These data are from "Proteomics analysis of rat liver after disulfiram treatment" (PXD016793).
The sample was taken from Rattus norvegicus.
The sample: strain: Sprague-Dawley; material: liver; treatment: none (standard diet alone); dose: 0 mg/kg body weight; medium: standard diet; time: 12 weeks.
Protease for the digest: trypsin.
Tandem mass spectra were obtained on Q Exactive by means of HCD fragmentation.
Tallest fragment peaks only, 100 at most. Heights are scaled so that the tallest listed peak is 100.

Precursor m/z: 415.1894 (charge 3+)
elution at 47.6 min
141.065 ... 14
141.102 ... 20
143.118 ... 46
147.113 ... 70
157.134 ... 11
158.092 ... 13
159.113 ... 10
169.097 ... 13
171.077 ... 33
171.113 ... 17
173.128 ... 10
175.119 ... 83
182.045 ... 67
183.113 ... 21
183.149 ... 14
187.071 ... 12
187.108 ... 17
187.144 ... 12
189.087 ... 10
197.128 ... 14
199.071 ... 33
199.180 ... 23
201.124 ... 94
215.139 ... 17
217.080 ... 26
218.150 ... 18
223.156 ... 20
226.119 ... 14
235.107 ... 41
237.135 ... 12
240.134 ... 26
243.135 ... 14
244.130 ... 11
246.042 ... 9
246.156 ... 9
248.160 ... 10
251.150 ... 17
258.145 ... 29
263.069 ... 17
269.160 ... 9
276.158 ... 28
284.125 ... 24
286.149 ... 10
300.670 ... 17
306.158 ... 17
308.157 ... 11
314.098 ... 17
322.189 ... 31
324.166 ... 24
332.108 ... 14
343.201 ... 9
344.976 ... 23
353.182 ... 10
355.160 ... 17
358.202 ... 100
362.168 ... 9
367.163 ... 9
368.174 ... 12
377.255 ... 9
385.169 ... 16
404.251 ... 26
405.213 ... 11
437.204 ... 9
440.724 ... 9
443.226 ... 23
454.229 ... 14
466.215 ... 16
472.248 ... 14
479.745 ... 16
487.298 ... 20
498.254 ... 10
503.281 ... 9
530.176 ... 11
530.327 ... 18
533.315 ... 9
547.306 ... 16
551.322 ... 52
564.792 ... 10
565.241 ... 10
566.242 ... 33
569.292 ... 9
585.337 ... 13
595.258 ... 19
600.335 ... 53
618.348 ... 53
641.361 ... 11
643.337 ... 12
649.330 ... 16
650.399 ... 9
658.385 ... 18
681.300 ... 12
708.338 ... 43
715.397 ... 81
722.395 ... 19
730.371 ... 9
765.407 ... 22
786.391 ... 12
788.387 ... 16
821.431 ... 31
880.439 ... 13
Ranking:
* DM[Oxidation]TDDVFKEK - 90%
PTMs: oxidation on M2 | Molecular formula: C52H82N12O21S | Intensity explained: 14% | Bonds covered: 7 of 9 | Neutral mass: 1242.546 Da | Order not shown by the fragments: D1-M2, D5-V6
Peak identities:
147.11 y1
551.32 y4
199.07 b2-64
258.15 y2-18
276.16 y2
404.25 y3
765.41 y6
263.07 b2
880.44 y7
530.18 b5-64
440.72 y7^2+
Likely also present: IPADTLAK (2+, m/z 414.74): y2 218.15, b5 498.25, y5 547.31, y6 618.35, y7 715.40